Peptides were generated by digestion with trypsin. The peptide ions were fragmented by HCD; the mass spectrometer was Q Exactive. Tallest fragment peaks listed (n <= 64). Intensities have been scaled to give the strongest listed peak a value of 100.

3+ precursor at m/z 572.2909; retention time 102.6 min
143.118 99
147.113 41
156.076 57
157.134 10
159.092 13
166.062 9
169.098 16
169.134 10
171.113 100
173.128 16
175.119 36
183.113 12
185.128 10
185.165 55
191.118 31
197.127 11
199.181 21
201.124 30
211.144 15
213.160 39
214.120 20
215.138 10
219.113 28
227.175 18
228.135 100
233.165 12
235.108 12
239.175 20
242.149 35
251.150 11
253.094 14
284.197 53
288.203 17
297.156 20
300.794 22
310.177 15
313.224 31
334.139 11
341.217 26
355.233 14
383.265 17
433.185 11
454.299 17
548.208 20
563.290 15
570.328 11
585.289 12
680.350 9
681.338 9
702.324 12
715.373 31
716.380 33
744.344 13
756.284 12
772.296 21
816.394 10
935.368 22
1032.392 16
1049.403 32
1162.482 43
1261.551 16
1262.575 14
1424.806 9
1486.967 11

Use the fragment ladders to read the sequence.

Neutral precursor mass: 1713.851 Da, from m/z 572.2909 at charge 3+.

Take water plus a proton (19.018) as the start and read the y series from the C-terminus:
y1 156.076: +137.058 = H
y3 433.185: +277.109 = a gap, perhaps N + Y
y4 548.208: +115.023 = D
y6 772.296: +224.088 = a gap, perhaps H + S
y7 935.368: +163.072 = Y
y8 1049.403: +114.035 = N
y9 1162.482: +113.079 = L/I
y10 1261.551: +99.069 = V
MH+ minus the last y ion: 453.31 = a stretch that the mass alone does not identify

b series | from N-terminus | start H+ (1.007):
b2 171.113: +170.106 = a gap, perhaps A + V, or G + L/I
b3 228.135: +57.022 = G
b4 341.217: +113.082 = L/I
b5 454.299: +113.082 = L/I

Reading, N- to C-terminus: (170.106 Da)GLLVLNY(224.088 Da)D(277.109 Da)H (unresolved stretches are given as masses). I and L are not distinguished.

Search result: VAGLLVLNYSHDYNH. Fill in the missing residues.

170.106: VA, 170.106 by calculation
224.088: SH, 224.091 by calculation
277.109: YN, 277.106 by calculation
Whole peptide: calculated 1713.847 Da, measured 1713.851.

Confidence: 99%
Assigned peaks: 143.12 is a_2, 156.08 is y_1, 171.11 is b_2, 228.14 is b_3, 242.15 is internal AGL, 253.09 is y_2-NH3, 284.20 is internal GLL, 313.22 is a_4, 334.14 is y_5-H2O(2+), 341.22 is b_4, 355.23 is internal AGLL, 383.27 is internal GLLV, 433.19 is y_3, 454.30 is b_5, 548.21 is y_4, 772.30 is y_6, 935.37 is y_7, 1032.39 is y_8-NH3, 1049.40 is y_8, 1162.48 is y_9, 1261.55 is y_10